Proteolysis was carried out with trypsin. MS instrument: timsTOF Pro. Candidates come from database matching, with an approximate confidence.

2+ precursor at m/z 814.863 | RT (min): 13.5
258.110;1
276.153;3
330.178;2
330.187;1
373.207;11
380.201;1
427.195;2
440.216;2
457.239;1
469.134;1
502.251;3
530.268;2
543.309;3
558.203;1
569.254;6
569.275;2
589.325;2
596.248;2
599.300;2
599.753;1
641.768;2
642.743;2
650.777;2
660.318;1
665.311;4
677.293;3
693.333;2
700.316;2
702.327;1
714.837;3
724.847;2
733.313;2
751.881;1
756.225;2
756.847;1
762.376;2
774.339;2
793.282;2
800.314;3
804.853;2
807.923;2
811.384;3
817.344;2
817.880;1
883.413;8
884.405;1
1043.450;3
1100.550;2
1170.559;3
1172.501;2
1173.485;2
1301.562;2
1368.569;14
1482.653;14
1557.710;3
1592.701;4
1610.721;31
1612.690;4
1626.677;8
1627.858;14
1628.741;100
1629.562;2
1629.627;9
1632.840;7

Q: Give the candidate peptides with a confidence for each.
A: QTVQEC[+57.0215]AFYEPEK
Estimated confidence: 0.99

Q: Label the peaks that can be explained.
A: 276.153: y2 +EK; 373.207: y3 +P; 502.251: y4 +E; 665.311: y5 +Y; 883.413: y7 +AF; 1043.450: y8 +C[+57.0215]; 1172.501: y9 +E; 650.777: y10++ +Q; 700.316: y11++ +V; 457.239: b4; 817.344: b7 +EC[+57.0215]A; 641.768: y10-H2O++; 1482.653: y12-H2O; 440.216: b4-NH3; 569.254: b5-NH3; 800.314: b7-NH3

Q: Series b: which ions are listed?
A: b4 and b7.

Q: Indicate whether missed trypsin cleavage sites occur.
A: No site was missed.